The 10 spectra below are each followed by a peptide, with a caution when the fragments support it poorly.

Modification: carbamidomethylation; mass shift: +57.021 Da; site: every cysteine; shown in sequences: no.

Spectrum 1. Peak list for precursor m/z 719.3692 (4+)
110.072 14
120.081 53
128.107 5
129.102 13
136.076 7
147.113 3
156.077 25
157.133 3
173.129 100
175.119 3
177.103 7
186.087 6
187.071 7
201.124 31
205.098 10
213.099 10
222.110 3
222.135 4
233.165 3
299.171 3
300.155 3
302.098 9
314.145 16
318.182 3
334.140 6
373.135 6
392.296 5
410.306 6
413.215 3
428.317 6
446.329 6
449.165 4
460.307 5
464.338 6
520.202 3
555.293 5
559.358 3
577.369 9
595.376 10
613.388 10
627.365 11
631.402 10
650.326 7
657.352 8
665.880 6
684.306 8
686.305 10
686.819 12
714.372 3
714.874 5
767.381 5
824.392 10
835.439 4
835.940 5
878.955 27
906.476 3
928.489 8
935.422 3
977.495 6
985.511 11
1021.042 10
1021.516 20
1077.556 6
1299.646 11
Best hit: SIFGEDALANVSIEKPIHQGPDAAVTGH via the M+1 peak - 90%
Explained intensity: 64%
Taxon: Homo sapiens
Annotation: immonium H = 110.072 | immonium F = 120.081 | y1 = 156.077 | a2 = 173.129 | internal FG-CO = 177.103 | internal AN = 186.087 | internal GE = 187.071 | b2 = 201.124 | internal FG = 205.098 | y2 = 213.099 | internal LAN = 299.171 | internal DAL = 300.155 | internal GED = 302.098 | y3 = 314.145 | internal IFG = 318.182 | internal FGE = 334.140 | internal GEDA = 373.135 | y4 = 413.215 | internal FGED = 449.165 | y6 = 555.293 | y13 2+ = 650.326 | y14 2+ = 714.372 | y14 2+ M+1 = 714.874 | y9 = 824.392 | y16 2+ = 835.439 | y16 2+ M+1 = 835.940 | y17 2+ = 878.955 | y18 2+ = 928.489 | y10-NH3 = 935.422 | y19 2+ = 985.511 | y13 = 1299.646

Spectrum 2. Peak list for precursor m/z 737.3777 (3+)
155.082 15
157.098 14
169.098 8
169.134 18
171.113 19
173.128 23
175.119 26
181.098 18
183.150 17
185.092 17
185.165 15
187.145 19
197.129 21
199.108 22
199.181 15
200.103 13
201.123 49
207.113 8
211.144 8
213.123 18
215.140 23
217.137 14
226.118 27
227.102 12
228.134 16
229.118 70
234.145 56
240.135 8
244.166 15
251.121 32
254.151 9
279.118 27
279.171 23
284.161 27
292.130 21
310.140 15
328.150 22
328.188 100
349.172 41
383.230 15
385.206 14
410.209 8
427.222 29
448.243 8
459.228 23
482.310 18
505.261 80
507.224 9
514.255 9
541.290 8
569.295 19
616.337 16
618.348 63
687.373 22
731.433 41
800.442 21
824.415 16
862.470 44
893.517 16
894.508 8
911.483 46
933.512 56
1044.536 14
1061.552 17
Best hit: (carb)-ALTELSLGSAYQAMILGVDSK - 90%
Precursor error: -8.5 ppm
Explained intensity: 29%
Taxon: Homo sapiens
Annotation: b2 = 228.134 | y2 = 234.145 | y3 = 349.172 | internal LGVD = 385.206 | y4 = 448.243 | y5 = 505.261 | y6 = 618.348 | y7 = 731.433 | y8 = 862.470 | y9 = 933.512 | y10-NH3 = 1044.536 | y10 = 1061.552

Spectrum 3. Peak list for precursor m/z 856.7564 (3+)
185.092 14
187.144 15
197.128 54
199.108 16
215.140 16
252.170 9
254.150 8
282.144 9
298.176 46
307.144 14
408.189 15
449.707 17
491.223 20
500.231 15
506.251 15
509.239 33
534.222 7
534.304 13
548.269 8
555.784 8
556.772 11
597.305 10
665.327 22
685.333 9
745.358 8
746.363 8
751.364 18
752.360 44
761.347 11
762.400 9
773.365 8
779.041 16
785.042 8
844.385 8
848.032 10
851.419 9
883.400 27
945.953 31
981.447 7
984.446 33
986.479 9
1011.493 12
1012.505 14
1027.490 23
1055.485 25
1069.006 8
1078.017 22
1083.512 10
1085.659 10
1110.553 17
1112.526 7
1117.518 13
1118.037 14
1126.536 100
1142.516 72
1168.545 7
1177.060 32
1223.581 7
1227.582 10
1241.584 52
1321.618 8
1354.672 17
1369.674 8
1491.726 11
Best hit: LTTPTYGDLNHLVSATM(ox)SGVTTCL - 60%
Annotation: a2 = 187.144 | b2-H2O = 197.128 | b2 = 215.140 | b3-H2O = 298.176 | y16-H2O 2+ = 851.419 | y21-H2O 2+ = 1118.037 | y22-H2O 2+ = 1168.545

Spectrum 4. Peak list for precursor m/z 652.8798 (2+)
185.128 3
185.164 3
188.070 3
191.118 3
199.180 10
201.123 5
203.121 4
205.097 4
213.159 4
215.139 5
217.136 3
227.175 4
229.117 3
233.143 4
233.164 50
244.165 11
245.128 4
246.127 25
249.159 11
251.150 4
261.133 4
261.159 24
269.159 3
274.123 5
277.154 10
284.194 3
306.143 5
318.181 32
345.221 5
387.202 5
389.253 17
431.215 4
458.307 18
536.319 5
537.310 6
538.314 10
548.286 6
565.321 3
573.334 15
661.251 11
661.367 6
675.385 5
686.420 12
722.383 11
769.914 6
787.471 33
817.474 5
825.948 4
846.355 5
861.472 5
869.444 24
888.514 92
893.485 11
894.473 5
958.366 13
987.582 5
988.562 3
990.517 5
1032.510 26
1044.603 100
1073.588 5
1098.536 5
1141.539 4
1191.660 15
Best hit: IFGVTTLDIVRA - 99%
Precursor error: -3.8 ppm
Explained intensity: 57%
Taxon: Homo sapiens
Annotation: internal IV-CO = 185.164 | internal VT = 201.123 | internal FG = 205.097 | internal IV = 213.159 | internal TL = 215.139 | internal LD = 229.117 | a2 = 233.164 | b2 = 261.159 | b3 = 318.181 | y3 = 345.221 | internal TTLD = 431.215 | y4 = 458.307 | y5 = 573.334 | y6 = 686.420 | y7 = 787.471 | y8 = 888.514 | y9 = 987.582 | y10 = 1044.603 | y11 = 1191.660

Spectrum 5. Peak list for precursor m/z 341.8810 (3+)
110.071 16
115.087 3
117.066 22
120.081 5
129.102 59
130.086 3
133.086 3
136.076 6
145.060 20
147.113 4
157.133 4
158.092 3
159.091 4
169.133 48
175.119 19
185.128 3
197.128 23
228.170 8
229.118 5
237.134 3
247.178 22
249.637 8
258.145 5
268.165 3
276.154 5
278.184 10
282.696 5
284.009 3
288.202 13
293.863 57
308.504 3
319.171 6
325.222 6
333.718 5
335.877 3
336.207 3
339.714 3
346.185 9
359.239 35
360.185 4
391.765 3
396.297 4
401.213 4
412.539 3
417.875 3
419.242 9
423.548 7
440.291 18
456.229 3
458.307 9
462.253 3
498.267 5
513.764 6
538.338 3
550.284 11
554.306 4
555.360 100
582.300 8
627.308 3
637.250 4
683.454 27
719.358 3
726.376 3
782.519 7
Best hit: GSPVKPVAIR - 99%
Precursor error: -2.4 ppm
Explained intensity: 63%
Taxon: Homo sapiens
Annotation: a2 = 117.066 | b2 = 145.060 | internal AI-CO = 157.133 | y1-NH3 = 158.092 | internal PV-CO = 169.133 | y1 = 175.119 | internal AI = 185.128 | internal PV = 197.128 | internal VK = 228.170 | internal PVA = 268.165 | y5 2+ = 278.184 | y2 = 288.202 | y8 3+ = 293.863 | internal PVK = 325.222 | y6-NH3 2+ = 333.718 | precursor-H2O 3+ = 335.877 | precursor-NH3 3+ = 336.207 | y3 = 359.239 | y7 2+ = 391.765 | y8 2+ = 440.291 | y4 = 458.307 | y5-NH3 = 538.338 | y5 = 555.360 | y6 = 683.454 | y7 = 782.519

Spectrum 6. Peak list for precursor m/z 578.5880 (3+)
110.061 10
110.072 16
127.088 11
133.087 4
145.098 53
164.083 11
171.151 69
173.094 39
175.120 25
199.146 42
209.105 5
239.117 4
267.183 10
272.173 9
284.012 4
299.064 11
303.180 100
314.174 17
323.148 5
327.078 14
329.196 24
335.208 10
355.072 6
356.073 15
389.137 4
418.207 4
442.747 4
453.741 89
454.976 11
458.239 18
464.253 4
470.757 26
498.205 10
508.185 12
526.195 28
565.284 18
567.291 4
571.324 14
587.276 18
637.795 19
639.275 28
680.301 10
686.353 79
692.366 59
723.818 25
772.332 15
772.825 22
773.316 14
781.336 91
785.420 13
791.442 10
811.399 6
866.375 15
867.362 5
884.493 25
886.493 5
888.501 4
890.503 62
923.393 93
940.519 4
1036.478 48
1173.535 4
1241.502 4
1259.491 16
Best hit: ATN(deam)GDTHLGGEDFDQR - 99%
Precursor error: +7.7 ppm
Explained intensity: 43%
Taxon: Homo sapiens
Annotation: immonium H = 110.072 | a2 = 145.098 | b2 = 173.094 | y1 = 175.120 | internal TH = 239.117 | y2 = 303.180 | y3 = 418.207 | y4 = 565.284 | y10 2+ = 587.276 | y11 2+ = 637.795 | y5 = 680.301 | y13 2+ = 723.818 | y14-H2O 2+ = 772.332 | y14-NH3 2+ = 772.825 | y14 2+ = 781.336 | y7 = 866.375 | y8 = 923.393 | y9 = 1036.478 | y10 = 1173.535

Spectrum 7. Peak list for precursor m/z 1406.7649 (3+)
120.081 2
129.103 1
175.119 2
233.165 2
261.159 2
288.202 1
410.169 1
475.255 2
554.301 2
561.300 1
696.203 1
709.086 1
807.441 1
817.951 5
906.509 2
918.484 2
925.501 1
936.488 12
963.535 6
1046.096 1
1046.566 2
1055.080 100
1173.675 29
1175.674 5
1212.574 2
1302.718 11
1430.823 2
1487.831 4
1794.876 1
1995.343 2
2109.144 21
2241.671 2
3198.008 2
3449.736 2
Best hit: SVMLQVDVDTVKGGLKLNPNFLVDFGKEPLGPALAHELR via the M+1 peak - 85%; alternatively SVMLQVDVDTVKGGLKLNPN(deam)FLVDFGKEPLGPALAHELR - 5%
Deamidation and a 13C precursor both add about 1 Da.
Explained intensity: 83%
Taxon: Homo sapiens
Annotation (first sequence): immonium F = 120.081 | y1 = 175.119 | internal FL-CO = 233.165 | internal FL = 261.159 | y2 = 288.202 | internal FLVD = 475.255 | y4 = 554.301 | y15 2+ = 817.951 | y8 = 906.509 | y9 = 963.535 | b20-NH3 2+ = 1046.566 | b20 2+ = 1055.080 | y11 = 1173.675 | y12 = 1302.718 | y13 = 1430.823 | y14 = 1487.831 | b20 = 2109.144

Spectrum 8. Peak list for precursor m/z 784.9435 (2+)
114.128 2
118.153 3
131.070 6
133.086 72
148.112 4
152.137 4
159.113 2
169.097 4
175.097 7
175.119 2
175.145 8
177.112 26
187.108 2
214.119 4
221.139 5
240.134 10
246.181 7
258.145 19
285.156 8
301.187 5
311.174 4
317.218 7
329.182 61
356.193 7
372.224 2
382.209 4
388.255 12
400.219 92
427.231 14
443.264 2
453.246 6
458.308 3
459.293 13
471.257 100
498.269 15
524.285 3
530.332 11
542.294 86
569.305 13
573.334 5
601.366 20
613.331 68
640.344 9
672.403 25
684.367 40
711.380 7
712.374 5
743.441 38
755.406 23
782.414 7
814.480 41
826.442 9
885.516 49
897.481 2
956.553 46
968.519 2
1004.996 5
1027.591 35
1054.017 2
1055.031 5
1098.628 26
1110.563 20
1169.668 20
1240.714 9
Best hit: (carb)-RRSVAAAAAAAAARGR - 90%
Precursor error: -2.7 ppm
Explained intensity: 24%
Annotation: y1 = 175.119 | y8 2+ = 372.224 | y10 2+ = 443.264 | y4 = 459.293 | y5 = 530.332 | y6 = 601.366 | y7 = 672.403 | y8 = 743.441 | y9 = 814.480 | y10 = 885.516 | y11 = 956.553 | y12 = 1027.591

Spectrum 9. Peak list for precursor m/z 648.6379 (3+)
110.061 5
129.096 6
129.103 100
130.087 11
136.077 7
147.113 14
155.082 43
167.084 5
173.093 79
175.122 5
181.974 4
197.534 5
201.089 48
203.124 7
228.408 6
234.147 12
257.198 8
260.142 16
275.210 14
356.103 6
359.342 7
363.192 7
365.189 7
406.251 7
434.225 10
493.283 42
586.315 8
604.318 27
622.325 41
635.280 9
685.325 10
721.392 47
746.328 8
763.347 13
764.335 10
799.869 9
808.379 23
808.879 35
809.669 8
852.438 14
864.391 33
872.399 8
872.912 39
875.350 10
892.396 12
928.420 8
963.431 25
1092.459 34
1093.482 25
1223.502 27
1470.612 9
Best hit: AEQAERYDEMVESMKK - 99%
Precursor error: +7.9 ppm
Explained intensity: 68%
Taxon: Homo sapiens
Annotation: y1-H2O = 129.103 | y1-NH3 = 130.087 | immonium Y = 136.077 | y1 = 147.113 | a2 = 173.093 | b2 = 201.089 | y2-H2O = 257.198 | internal MK = 260.142 | y2 = 275.210 | y3 = 406.251 | y4 = 493.283 | y5-H2O = 604.318 | y5 = 622.325 | b6 = 685.325 | y6 = 721.392 | y12-NH3 2+ = 764.335 | y13-NH3 2+ = 799.869 | y13 2+ = 808.379 | y13 2+ M+1 = 808.879 | y7 = 852.438 | y14 2+ = 872.399 | y15-NH3 2+ = 928.420 | b8 = 963.431 | b9 = 1092.459 | b10 = 1223.502

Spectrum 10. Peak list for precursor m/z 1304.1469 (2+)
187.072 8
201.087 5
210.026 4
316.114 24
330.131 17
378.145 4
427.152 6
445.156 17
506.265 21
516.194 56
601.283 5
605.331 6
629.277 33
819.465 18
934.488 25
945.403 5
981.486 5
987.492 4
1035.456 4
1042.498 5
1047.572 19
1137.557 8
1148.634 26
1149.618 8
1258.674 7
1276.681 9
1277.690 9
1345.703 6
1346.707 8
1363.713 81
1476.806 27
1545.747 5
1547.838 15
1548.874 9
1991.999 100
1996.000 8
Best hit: WGQSRDAEEAISQTIDTIVDMIK via the M+1 peak - 85%
Explained intensity: 74%
Taxon: Homo sapiens
Annotation: internal DA = 187.072 | internal AE = 201.087 | internal DAE = 316.114 | internal AEE = 330.131 | internal DAEE = 445.156 | y4 = 506.265 | y5 = 605.331 | y7 = 819.465 | y8 = 934.488 | y18-H2O 2+ = 987.492 | b19-NH3 2+ = 1042.498 | y9 = 1047.572 | y10 = 1148.634 | y11-H2O = 1258.674 | y11 = 1276.681 | y11 M+1 = 1277.690 | y12-H2O = 1345.703 | y12-NH3 = 1346.707 | y12 = 1363.713 | y13 = 1476.806 | y14 = 1547.838 | y18 = 1991.999

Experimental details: Organism: Homo sapiens. Tandem mass spectra were obtained by HCD.